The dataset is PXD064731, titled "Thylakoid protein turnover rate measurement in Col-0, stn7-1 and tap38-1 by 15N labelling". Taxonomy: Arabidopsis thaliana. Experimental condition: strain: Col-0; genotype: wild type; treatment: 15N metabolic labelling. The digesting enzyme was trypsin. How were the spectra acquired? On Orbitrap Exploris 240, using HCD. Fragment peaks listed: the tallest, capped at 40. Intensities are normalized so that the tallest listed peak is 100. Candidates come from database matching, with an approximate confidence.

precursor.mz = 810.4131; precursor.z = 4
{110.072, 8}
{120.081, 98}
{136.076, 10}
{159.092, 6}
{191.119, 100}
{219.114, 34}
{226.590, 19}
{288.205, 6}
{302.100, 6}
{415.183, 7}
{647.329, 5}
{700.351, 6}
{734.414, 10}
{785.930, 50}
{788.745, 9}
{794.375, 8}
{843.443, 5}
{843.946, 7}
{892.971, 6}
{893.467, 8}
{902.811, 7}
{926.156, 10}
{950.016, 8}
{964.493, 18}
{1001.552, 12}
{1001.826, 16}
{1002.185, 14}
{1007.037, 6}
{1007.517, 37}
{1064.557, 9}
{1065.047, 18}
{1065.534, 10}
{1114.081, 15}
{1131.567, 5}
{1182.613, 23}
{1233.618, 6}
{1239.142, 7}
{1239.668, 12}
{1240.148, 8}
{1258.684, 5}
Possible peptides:
- AFEDADIIHVDDIVDPVRDLETITEELR	0.90
Mods: none | Elemental formula: C141H224N36O51 | Mass error: +5.9 ppm | Intensity explained: 73% | Backbone bonds with an ion: 13 of 27 | Source protein: Obg-like ATPase 1 (YchF1, Q9SA73) | Position in protein: 128-155
Annotation:
a2: 191.119
imm F: 120.081
y13++: 785.930
y26+++: 1007.517
b2: 219.114
y20++: 1182.613
y25+++: 964.493
y19++: 1114.081
y24+++: 926.156
y20+++: 788.745
y18++: 1064.557
y15++ 13C: 893.467
imm H: 110.072
y21++: 1239.142
y14++ 13C: 843.946
internal-DADI: 415.183
internal-DAD: 302.100
y15++: 892.971
y17++: 1007.037
y2: 288.205
y14++: 843.443
y5: 647.329